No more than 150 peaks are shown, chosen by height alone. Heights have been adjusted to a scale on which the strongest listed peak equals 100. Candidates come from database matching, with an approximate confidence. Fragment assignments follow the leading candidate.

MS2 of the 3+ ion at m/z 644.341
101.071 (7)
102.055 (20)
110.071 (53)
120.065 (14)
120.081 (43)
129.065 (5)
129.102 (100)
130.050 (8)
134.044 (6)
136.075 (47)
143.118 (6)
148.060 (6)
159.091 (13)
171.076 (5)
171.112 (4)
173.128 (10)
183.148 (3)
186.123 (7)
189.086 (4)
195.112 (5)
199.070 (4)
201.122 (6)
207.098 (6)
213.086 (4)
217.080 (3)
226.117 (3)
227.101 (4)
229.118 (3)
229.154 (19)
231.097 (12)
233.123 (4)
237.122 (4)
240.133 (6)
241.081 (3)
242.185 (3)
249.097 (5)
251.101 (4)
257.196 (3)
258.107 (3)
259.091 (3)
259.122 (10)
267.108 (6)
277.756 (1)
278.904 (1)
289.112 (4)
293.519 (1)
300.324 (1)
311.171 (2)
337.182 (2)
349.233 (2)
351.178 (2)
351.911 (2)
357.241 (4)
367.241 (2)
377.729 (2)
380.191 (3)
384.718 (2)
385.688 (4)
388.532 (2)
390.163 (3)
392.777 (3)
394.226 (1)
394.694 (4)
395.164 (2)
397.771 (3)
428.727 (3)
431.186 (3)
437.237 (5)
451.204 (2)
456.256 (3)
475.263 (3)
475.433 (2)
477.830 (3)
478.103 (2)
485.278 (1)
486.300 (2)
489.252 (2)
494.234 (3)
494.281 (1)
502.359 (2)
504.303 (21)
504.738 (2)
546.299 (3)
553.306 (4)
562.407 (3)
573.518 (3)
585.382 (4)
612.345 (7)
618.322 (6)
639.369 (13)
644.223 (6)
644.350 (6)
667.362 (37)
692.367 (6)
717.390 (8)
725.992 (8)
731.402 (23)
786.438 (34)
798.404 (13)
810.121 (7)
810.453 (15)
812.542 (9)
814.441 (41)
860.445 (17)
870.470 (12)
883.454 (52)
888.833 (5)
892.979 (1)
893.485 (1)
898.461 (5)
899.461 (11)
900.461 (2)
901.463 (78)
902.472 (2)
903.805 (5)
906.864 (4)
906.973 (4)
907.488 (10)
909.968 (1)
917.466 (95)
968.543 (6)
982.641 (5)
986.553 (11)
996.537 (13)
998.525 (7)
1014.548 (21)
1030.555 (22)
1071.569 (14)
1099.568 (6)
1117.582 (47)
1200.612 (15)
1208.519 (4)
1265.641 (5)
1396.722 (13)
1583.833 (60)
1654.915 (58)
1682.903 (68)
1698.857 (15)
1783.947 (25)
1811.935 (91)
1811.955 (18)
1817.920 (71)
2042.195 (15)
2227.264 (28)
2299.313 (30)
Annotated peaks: 120.065 = y1 | 618.322 = y5 | 731.402 = y6 | 860.445 = y7 | 917.466 = y8 | 1030.555 = y9 | 1117.582 = y10 | 1817.920 = y15 | 367.241 = b3 | 504.303 = b4 | 667.362 = b5 | 814.441 = b6 | 901.463 = b7 | 1014.548 = b8 | 1071.569 = b9 | 1200.612 = b10 | 1583.833 = b13 | 1682.903 = b14 | 1811.955 = b15 | 102.055 = y1-H2O | 231.097 = y2-H2O | 899.461 = y8-H2O | 1099.568 = y10-H2O | 349.233 = b3-H2O | 883.454 = b7-H2O | 996.537 = b8-H2O | 183.148 = a2 | 639.369 = a5 | 786.438 = a6 | 986.553 = a8 | 1654.915 = a14 | 1783.947 = a15 | 143.118 = LG-CO internal | 171.112 = LG internal | 173.128 = SL-CO internal | 201.122 = SL internal | 229.118 = VE internal | 456.256 = GEIR internal | 110.071 = imm. H | 120.081 = imm. F | 136.075 = imm. Y | 900.461 = y8-H2O M+1 | 902.472 = b7 M+1
Peptide candidates:
  IPRHYFSLGEIRNVET [0.99]
PTMs: none
Formula: C87H135N25O25
Explained intensity: 61%
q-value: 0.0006
Protein match: Polypeptide N-acetylgalactosaminyltransferase 1 (GALNT1, Q07537)
Residues: 424-439
Species: Bos taurus

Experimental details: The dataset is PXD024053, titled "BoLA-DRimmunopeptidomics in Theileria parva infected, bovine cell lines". The sample originates from Bos taurus. No protease was added before measurement.